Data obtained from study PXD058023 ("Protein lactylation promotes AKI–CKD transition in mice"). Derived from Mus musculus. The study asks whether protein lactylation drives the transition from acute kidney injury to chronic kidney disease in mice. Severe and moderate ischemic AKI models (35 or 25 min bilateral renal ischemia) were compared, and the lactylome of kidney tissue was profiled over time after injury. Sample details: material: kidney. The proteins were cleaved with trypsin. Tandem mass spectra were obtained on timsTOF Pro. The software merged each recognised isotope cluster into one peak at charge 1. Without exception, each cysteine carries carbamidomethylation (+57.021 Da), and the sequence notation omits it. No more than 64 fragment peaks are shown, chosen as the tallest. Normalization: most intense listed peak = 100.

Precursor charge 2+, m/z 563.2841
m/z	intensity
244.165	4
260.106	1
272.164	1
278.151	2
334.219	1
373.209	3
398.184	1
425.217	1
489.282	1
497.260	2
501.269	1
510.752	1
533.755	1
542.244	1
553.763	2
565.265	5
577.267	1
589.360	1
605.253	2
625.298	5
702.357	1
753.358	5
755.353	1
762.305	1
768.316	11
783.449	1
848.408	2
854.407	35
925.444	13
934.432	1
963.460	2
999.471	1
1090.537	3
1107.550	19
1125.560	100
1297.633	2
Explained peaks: 1125.560 [prec], 854.407 [y7], 925.444 [y8], 625.298 [y5], 753.358 [y6], 244.165 [a2], 373.209 [b3], 278.151 [y2], 848.408 [b7], 425.217 [y3], 501.269 [b4], 272.164 [b2]
Peptide candidates:
1) K[+72.0211]ATQEAFMK	fairly confident, 90%
Calculated mass: 1124.5536 Da
Share of listed intensity explained: 73%
Cleavages seen: 6 of 8
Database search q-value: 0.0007
Protein match: Fructose-bisphosphate aldolase B (Aldob, Q91Y97)
Location: 322-330
Taxon: Mus musculus
Order taken from the database: E5-A6, M8-K9